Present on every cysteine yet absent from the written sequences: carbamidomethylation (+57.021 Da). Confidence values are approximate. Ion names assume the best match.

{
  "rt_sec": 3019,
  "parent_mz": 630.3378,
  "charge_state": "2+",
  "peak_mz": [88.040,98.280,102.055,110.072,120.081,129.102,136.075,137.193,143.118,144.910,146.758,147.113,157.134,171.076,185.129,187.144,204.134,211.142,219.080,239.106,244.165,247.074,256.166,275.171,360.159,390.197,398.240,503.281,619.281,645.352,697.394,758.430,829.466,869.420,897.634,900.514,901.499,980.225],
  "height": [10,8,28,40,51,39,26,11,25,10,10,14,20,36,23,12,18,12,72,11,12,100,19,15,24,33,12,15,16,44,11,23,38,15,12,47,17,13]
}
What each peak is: 147.113 y1+ +K | 204.134 y2+ +G | 275.171 y3+ +A | 390.197 y4+ +D | 503.281 y5+ +I | 645.352 y7+ +AA | 900.514 y10+ +AAL | 247.074 b2+ +DM | 360.159 b3+ +I | 129.102 y1-H2O+ | 88.040 a1+ | 219.080 a2+ | 157.134 internal-IA-CO | 185.129 internal-IA | 256.166 internal-IAA
Top candidate: DMIAALAAIDAGK
Match probability: 99%
Competing matches: -
PTMs: none
Molecular formula: C54H94N14O18S
Explained intensity: 52%
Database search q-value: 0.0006
From protein: Large ribosomal subunit protein uL4 (rplD, E6MHM5)
Position in protein: 138-150

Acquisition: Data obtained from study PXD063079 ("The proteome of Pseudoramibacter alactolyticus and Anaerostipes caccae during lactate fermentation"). Organisms in this study: Anaerostipes caccae and Pseudoramibacter alactolyticus. Recorded for this sample: material: cells; time: mid-exponential phase. Proteins were cut into peptides with trypsin. Fragmentation was carried out by HCD, with Q Exactive as the instrument.